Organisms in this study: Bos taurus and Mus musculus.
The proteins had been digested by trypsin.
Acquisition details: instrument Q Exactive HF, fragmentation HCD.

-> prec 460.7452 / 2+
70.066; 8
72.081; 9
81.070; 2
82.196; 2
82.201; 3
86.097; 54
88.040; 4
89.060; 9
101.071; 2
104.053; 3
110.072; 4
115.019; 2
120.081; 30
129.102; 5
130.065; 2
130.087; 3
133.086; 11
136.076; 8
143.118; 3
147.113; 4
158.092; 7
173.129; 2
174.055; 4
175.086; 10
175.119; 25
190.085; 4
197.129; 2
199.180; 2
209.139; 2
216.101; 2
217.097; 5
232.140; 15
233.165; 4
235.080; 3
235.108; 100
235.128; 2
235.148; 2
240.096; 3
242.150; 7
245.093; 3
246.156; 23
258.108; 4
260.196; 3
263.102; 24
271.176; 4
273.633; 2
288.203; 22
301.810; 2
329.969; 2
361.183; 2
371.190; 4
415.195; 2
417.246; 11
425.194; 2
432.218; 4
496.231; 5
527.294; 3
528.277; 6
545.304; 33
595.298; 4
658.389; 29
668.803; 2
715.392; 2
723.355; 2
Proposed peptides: {"DFLQELR": "very high, 98%"}
Chemical formula: C41H65N11O13
Error: -0.5 ppm
Bond coverage: 5 of 6
Taxon: Mus musculus
Order taken from the database: D1-F2
Annotation:
| m/z | ion |
|---|---|
| 235.108 | a2 |
| 86.097 | imm L/I |
| 545.304 | y4 |
| 120.081 | imm F |
| 658.389 | y5 |
| 175.119 | y1 |
| 263.102 | b2 |
| 288.203 | y2 |
| 417.246 | y3 |
| 158.092 | y1-17 |
| 242.150 | internal LQ |
| 528.277 | y4-17 |
| 371.190 | internal LQE |
| 88.040 | a1 |
| 258.108 | internal QE |
| 271.176 | y2-17 |
| 527.294 | y4-18 |
| 240.096 | internal QE-18 |
| 245.093 | b2-18 |
| 101.071 | imm Q |